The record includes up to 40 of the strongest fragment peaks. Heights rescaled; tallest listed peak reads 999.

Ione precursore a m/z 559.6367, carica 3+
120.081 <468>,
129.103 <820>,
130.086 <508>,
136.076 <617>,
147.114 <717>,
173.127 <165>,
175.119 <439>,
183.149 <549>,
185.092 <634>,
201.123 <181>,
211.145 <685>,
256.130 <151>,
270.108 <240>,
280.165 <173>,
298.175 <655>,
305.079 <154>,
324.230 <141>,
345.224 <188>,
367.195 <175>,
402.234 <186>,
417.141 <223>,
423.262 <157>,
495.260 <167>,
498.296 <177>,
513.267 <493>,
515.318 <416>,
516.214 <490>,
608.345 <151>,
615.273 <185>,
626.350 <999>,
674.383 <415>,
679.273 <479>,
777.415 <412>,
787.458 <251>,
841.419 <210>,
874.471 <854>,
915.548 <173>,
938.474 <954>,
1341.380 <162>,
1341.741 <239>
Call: IPLSSQLPGDM[+15.9949]VYIK
Confidence: confident, 99%
Could also be: none close
Chemical formula: C76H125N17O23S
Precursor mass error: +1.7 ppm
Explained intensity: 65%
Bond coverage: 8 of 14
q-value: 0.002
Residues whose order the peaks leave open: I1-P2, G9-V12, Y13-I14
Peak assignments:
  147.114 y1
  423.262 y3
  841.419 y7
  938.474 y8
  211.145 b2
  324.230 b3
  498.296 b5
  626.350 b6
  129.103 y1-H2O
  130.086 y1-NH3
  777.415 y7-CH4SO
  874.471 y8-CH4SO
  608.345 b6-H2O
  183.149 a2
  270.108 PGD internal
  280.165 PLS-H2O internal
  298.175 PLS internal
  513.267 PLSSQ internal
  516.214 PGDM[+15.9949]V internal
  136.076 imm. Y

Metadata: Peptides were generated by digestion with trypsin. Instrument = Q Exactive HF; fragmentation = HCD.